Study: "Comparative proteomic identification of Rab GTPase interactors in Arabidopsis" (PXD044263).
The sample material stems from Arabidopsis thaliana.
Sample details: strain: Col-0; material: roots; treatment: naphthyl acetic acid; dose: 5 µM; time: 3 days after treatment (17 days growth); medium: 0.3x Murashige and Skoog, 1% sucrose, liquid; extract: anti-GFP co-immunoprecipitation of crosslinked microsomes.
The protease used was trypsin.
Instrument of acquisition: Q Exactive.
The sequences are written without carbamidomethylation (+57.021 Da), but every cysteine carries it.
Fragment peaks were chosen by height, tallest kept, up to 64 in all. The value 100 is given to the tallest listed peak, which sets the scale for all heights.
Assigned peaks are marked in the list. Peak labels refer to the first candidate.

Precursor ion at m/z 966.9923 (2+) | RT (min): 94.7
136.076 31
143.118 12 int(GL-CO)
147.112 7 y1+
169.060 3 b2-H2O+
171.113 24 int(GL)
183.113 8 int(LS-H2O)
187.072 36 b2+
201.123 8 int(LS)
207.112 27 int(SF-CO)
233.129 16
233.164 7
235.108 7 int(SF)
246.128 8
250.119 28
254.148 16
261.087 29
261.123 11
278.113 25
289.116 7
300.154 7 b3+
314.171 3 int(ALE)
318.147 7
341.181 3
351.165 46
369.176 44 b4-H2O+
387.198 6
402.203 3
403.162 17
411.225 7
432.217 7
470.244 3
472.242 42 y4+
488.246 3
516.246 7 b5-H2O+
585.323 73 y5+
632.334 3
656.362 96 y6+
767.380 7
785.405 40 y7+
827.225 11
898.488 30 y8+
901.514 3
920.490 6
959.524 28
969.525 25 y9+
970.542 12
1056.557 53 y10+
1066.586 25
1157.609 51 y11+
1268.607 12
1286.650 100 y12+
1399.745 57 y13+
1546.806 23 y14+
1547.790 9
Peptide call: EGLSFIETSALEALN[Ammonia-loss]VEK (70%)
Measured neutral mass: 1931.970 Da